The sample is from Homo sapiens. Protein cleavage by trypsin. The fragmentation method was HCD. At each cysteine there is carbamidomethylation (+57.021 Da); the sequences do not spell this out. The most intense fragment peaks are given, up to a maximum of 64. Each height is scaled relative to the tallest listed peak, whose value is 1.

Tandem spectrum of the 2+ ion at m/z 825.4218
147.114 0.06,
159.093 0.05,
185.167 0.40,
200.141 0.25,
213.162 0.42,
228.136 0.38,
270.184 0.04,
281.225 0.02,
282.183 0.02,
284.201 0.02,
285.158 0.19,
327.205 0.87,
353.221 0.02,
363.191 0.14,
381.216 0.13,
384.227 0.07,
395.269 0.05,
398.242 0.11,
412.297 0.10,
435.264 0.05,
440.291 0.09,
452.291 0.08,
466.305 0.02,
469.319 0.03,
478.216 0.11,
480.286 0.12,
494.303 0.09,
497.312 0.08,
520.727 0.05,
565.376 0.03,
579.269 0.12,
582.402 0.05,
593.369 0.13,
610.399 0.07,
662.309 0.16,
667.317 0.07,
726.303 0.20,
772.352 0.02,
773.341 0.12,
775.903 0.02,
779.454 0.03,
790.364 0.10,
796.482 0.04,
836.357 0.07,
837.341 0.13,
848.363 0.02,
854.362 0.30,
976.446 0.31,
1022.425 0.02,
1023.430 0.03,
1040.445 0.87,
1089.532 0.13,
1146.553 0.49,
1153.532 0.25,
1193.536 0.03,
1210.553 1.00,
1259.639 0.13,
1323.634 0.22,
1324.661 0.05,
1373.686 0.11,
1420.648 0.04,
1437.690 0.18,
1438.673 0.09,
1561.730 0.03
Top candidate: VLNLGLWQM[Oxidation]TDSEK, very strong, 99%
Chemical formula: C72H116N18O24S
Calculated mass: 1648.8131 Da
Error: +9.7 ppm
Share of listed intensity explained: 89%
Protein's organism: Homo sapiens
Measured neutral mass: 1648.829 Da
Marked peaks:
147.114 0.06 "y1",
159.093 0.05 "imm W",
185.167 0.40 "a2",
200.141 0.25 "internal LN-CO",
213.162 0.42 "b2",
228.136 0.38 "internal LN",
270.184 0.04 "unknown",
281.225 0.02 "unknown",
282.183 0.02 "unknown",
284.201 0.02 "internal LGL",
285.158 0.19 "internal NLG",
327.205 0.87 "b3",
353.221 0.02 "unknown",
363.191 0.14 "y3",
381.216 0.13 "unknown",
384.227 0.07 "unknown",
395.269 0.05 "unknown",
398.242 0.11 "internal LNLG",
412.297 0.10 "a4",
435.264 0.05 "unknown",
440.291 0.09 "b4",
452.291 0.08 "unknown",
466.305 0.02 "unknown",
469.319 0.03 "a5",
478.216 0.11 "y4",
480.286 0.12 "b5-NH3",
494.303 0.09 "unknown",
497.312 0.08 "b5",
520.727 0.05 "y8++",
565.376 0.03 "unknown",
579.269 0.12 "y5",
582.402 0.05 "a6",
593.369 0.13 "b6-NH3",
610.399 0.07 "b6",
662.309 0.16 "y6-CH4SO",
667.317 0.07 "unknown",
726.303 0.20 "y6",
772.352 0.02 "unknown",
773.341 0.12 "unknown",
775.903 0.02 "unknown",
779.454 0.03 "b7-NH3",
790.364 0.10 "y7-CH4SO",
796.482 0.04 "b7",
836.357 0.07 "y7-H2O",
837.341 0.13 "y7-NH3",
848.363 0.02 "unknown",
854.362 0.30 "y7",
976.446 0.31 "y8-CH4SO",
1022.425 0.02 "y8-H2O",
1023.430 0.03 "y8-NH3",
1040.445 0.87 "y8",
1089.532 0.13 "y9-CH4SO",
1146.553 0.49 "y10-CH4SO",
1153.532 0.25 "y9",
1193.536 0.03 "y10-NH3",
1210.553 1.00 "y10",
1259.639 0.13 "y11-CH4SO",
1323.634 0.22 "y11",
1324.661 0.05 "unknown",
1373.686 0.11 "y12-CH4SO",
1420.648 0.04 "y12-NH3",
1437.690 0.18 "y12",
1438.673 0.09 "unknown",
1561.730 0.03 "unknown"